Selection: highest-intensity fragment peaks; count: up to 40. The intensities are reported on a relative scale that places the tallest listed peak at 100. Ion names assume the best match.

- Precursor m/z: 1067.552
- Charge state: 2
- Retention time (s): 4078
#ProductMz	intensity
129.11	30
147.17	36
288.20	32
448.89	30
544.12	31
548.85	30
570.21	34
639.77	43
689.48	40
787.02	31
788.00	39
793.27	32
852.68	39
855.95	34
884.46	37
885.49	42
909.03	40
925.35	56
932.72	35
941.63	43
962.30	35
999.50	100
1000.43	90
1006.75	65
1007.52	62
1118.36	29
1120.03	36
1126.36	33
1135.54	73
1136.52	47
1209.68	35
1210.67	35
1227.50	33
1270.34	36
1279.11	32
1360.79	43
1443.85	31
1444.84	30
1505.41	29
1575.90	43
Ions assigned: 147.17 (y1) | 925.35 (y8) | 1135.54 (y10) | 932.72 (y17^2) | 570.21 (b5) | 884.46 (b8) | 999.50 (b9) | 548.85 (b10^2) | 1209.68 (b11) | 1443.85 (b13) | 788.00 (b14^2) | 1118.36 (y10-NH3) | 129.11 (a1 or y1-H2O) | 1136.52 (y10 M+1) | 1444.84 (b13 M+1)
Sequence: RNVTVQADDPISFMQLTAK
Estimated probability: 99%
Runners-up: nothing close
PTMs: none
Calculated monoisotopic mass: 2133.0888 Da
Intensity explained: 39%
Bonds covered: 9 of 18
Residues the ladder does not order: R1-N2, V3-V5, Q6-D8, S12-F13, Q15-A18

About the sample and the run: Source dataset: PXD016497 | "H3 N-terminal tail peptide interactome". In terms of species, the sample is from Xenopus laevis. Sample details: material: egg extract; extract: biotinylated H3.3 N-terminal tail peptide pull-down, streptavidin beads. Protease: trypsin. MS instrument: Orbitrap Fusion | fragmentation: HCD. Fragment tolerance: 0.5 m/z.